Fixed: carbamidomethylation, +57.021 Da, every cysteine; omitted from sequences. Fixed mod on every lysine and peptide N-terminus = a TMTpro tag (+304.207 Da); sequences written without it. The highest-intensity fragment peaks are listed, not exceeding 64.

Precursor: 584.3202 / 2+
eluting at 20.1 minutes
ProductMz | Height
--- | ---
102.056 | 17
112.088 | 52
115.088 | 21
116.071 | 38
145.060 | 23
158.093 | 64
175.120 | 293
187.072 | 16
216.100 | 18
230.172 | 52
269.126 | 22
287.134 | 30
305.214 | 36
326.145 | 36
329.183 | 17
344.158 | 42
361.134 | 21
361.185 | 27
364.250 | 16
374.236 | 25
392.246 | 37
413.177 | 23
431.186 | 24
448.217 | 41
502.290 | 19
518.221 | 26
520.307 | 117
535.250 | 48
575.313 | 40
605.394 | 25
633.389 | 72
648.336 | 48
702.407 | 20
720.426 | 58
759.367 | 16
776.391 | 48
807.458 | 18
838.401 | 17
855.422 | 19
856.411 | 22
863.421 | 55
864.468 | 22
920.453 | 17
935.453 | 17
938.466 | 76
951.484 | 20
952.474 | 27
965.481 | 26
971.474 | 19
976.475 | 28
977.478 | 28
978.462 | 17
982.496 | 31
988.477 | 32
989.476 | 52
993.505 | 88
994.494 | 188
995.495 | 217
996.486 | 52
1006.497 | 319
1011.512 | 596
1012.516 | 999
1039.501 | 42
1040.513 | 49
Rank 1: SQLSSGER
Conf.: very high
Runners-up: none in contention
Modified residues: only the fixed ones
Monoisotopic mass: 1166.6216 Da
Bonds covered: 7 of 7
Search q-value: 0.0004
Neutral mass: 1166.626 Da
Order not fixed by the main ion series: none
Matched peaks: y1 175.12 | y3 361.19 | y4 448.22 | y5 535.25 | y6 648.34 | y7 776.39 | b1 392.25 | b2 520.31 | b3 633.39 | b4 720.43 | b5 807.46 | b6 864.47 | b7 993.51 | y1-NH3 158.09 | y2-NH3 287.13 | y3-NH3 344.16 | y4-NH3 431.19 | y4-NH3(2+) 216.10 | y5-NH3 518.22 | y7-NH3 759.37 | b2-H2O 502.29 | b4-H2O 702.41 | b7-NH3 976.48 | a1 364.25 | a3 605.39 | prec-H2O(2+) 575.31 | int QLS 329.18 | int SSGE 361.13 | imm. E 102.06 | imm. R-NH3 112.09 | whole tag 305.21 | b7-NH3+i 977.48

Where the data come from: Biological source: Mus musculus. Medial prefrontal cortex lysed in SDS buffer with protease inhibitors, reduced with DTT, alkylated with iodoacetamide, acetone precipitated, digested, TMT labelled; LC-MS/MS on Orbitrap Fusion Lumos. Sample conditions: material: medial prefrontal cortex. enzyme=trypsin. Which instrument? Orbitrap Fusion Lumos.